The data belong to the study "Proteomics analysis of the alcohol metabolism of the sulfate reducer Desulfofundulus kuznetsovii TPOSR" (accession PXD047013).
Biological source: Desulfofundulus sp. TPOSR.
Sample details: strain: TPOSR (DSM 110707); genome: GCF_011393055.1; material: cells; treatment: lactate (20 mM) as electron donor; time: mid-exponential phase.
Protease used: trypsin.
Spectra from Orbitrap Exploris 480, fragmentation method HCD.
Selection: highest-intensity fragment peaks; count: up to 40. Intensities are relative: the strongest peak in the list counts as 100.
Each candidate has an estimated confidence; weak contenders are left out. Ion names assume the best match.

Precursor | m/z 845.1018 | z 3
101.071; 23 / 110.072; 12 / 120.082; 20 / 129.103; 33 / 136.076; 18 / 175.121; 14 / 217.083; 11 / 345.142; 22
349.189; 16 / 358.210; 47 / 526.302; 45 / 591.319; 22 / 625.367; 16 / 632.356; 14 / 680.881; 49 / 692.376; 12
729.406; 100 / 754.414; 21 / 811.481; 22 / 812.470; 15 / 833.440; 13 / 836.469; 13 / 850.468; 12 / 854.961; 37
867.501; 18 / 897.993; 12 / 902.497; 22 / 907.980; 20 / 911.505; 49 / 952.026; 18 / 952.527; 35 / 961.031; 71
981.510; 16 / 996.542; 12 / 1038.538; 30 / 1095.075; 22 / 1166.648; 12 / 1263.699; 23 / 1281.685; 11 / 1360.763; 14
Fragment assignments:
175.121,y1
811.481,y7
729.406,y13++
850.468,y15++
907.980,y16++
981.510,y17++
1038.538,y18++
1095.075,y19++
217.083,b2
345.142,b3
101.071,imm(Q)
120.082,imm(F)
Candidate: SEQINFDQ[Deamidated]IFEGAIEPGKEPKR, high
Monoisotopic mass: 2532.2496 Da | Error: +13.4 ppm | Cleavages seen: 9 of 21 | Source protein: Acetyl-CoA synthase (SAMN02745219_00984, A0A1M6DNG1) | Position in protein: 2-23 | Observed mass: 2532.284 Da | Stretches of unproven order: S1-E2, Q8-I9, F10-E15, P16-K21